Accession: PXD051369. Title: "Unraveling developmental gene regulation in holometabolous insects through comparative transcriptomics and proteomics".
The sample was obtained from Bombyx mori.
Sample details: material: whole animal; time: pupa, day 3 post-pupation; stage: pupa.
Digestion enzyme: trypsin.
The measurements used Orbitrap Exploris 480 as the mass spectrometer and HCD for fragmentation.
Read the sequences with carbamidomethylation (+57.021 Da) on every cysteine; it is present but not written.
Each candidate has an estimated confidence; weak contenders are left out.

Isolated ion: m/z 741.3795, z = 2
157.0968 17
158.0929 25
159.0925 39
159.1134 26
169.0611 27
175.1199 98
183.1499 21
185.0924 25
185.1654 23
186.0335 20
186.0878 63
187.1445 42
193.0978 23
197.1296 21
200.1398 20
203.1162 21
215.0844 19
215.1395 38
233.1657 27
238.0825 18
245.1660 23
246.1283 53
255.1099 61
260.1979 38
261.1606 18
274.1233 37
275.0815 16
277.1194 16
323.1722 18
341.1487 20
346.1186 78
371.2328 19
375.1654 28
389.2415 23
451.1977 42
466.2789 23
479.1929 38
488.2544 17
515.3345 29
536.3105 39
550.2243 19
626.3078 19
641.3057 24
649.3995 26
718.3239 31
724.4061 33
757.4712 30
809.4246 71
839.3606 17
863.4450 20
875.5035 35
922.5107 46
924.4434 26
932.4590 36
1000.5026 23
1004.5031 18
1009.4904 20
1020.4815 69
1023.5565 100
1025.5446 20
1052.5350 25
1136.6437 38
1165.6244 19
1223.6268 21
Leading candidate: ANCLTLCLFELK
Match confidence: 99%
Mods: only the fixed ones | Mass error: +1.8 ppm | Cleavages seen: 9 of 11 | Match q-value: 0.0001 | Protein's organism: Bombyx mori | Observed mass: 1480.744 Da
Assigned peaks: a2 at 158.0929 | b2-NH3 at 169.0611 | b2 at 186.0878 | y2 at 260.1979 | b3 at 346.1186 | y3-H2O at 371.2328 | y3 at 389.2415 | int CLTL at 488.2544 | y4 at 536.3105 | y5 at 649.3995 | y6 at 809.4246 | y7 at 922.5107 | y8 at 1023.5565 | y9 at 1136.6437